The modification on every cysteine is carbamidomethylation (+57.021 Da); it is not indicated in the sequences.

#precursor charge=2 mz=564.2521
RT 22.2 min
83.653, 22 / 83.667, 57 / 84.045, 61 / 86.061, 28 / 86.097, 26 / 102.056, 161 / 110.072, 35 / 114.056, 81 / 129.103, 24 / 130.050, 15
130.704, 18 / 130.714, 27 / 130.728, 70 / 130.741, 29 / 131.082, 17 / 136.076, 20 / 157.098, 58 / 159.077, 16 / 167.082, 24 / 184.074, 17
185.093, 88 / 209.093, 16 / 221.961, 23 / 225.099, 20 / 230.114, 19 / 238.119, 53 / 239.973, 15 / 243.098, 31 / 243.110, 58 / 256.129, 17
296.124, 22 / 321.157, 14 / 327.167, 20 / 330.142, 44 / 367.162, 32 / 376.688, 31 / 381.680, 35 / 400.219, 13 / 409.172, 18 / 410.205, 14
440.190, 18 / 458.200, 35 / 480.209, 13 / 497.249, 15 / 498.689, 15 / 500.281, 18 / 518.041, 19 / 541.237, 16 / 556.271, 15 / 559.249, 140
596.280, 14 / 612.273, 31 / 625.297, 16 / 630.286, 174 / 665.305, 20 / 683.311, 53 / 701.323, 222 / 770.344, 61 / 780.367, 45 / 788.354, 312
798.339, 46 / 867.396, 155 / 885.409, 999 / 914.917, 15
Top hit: [Acetyl]-AEPSAATQSHS
ID confidence: firm, 99%
Close rivals: nothing close
Modifications: acetylation on the N-terminus
Elemental formula: C45H70N14O20
Calculated monoisotopic mass: 1126.4891 Da
Intensity explained: 54%
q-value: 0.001
Protein's organism: Homo sapiens
Neutral mass: 1126.490 Da
Stretches of unproven order: H10-S11
Peak annotations:
83.653, 22 ? / 83.667, 57 ? / 84.045, 61 E-H2O immonium / 86.061, 28 a1 / 86.097, 26 ? / 102.056, 161 E immonium / 110.072, 35 H immonium / 114.056, 81 b1 / 129.103, 24 ? / 130.050, 15 ?
130.704, 18 ? / 130.714, 27 ? / 130.728, 70 ? / 130.741, 29 ? / 131.082, 17 internal SA-CO / 136.076, 20 ? / 157.098, 58 internal PS-CO / 159.077, 16 internal SA / 167.082, 24 internal PS-H2O / 184.074, 17 ?
185.093, 88 internal PS / 209.093, 16 ? / 221.961, 23 ? / 225.099, 20 y2-H2O / 230.114, 19 internal TQ / 238.119, 53 internal PSA-H2O / 239.973, 15 ? / 243.098, 31 b2 / 243.110, 58 y2 / 256.129, 17 internal PSA
296.124, 22 ? / 321.157, 14 ? / 327.167, 20 internal PSAA / 330.142, 44 y3 / 367.162, 32 ? / 376.688, 31 ? / 381.680, 35 ? / 400.219, 13 ? / 409.172, 18 b4-H2O / 410.205, 14 ?
440.190, 18 y4-H2O / 458.200, 35 y4 / 480.209, 13 b5-H2O / 497.249, 15 ? / 498.689, 15 ? / 500.281, 18 ? / 518.041, 19 ? / 541.237, 16 y5-H2O / 556.271, 15 internal PSAATQ / 559.249, 140 y5
596.280, 14 ? / 612.273, 31 y6-H2O / 625.297, 16 ? / 630.286, 174 y6 / 665.305, 20 ? / 683.311, 53 y7-H2O / 701.323, 222 y7 / 770.344, 61 y8-H2O / 780.367, 45 ? / 788.354, 312 y8
798.339, 46 ? / 867.396, 155 b9-H2O / 885.409, 999 ? / 914.917, 15 ?

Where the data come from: Derived from Homo sapiens. Cell pellets lysed in detergent buffer, MHC-I complexes immunoprecipitated with W6/32 beads, acid-eluted, peptides desalted on C18 stage tips; nanoLC C18 (56 or 106 min gradient) on Q Exactive HF, positive mode, top-20 DDA. Prep note: protease digestion skipped. Instrument = Q Exactive HF.